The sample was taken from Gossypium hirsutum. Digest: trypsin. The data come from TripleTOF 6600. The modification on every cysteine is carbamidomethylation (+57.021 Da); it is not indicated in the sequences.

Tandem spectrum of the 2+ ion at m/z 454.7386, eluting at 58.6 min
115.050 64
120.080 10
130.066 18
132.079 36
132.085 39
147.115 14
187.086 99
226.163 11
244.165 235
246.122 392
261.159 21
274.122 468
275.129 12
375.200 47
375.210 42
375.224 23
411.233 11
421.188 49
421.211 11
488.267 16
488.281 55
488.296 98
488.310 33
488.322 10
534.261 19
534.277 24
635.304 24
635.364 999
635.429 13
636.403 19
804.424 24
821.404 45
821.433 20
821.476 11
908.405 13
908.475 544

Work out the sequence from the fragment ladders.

Neutral precursor mass: 907.463 Da, from m/z 454.7386 at charge 2+.

y ladder (C-terminus first), start = water + proton (19.018):
y1 147.115: +128.097 = K
y2 244.165: +97.050 = P
y3 375.210: +131.045 = M
y4 488.296: +113.086 = L/I
y5 635.364: +147.068 = F
Remaining mass between the last y ion and MH+: 273.11 = a gap, perhaps C(+57.02) + L/I, or S + W

b fragments, read from the N-terminus, starting with one proton (1.007):
b2 274.122: +273.115 = a gap, perhaps C(+57.02) + L/I, or S + W
b3 421.188: +147.066 = F
b4 534.277: +113.089 = L/I
Mass difference, last b ion to MH+ minus H2O: 356.18 = a stretch that the mass alone does not identify

The steps fix [273.115 Da]FLMPK, where a mass stands for residues that they leave open. L stands for leucine or isoleucine, which have the same mass.

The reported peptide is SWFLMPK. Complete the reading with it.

SW accounts for the 273.115 gap (calc. 273.111).
Whole peptide: calculated 907.463 Da, measured 907.463.

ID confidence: firm
Peak assignments:
  147.12 y1+ +K
  244.17 y2+ +P
  375.21 y3+ +M
  488.30 y4+ +L
  635.36 y5+ +F
  411.23 y6++ +W
  274.12 b2+ +SW
  421.19 b3+ +F
  534.28 b4+ +L
  804.42 y6-NH3+
  908.48 precursor+
  120.08 immonium F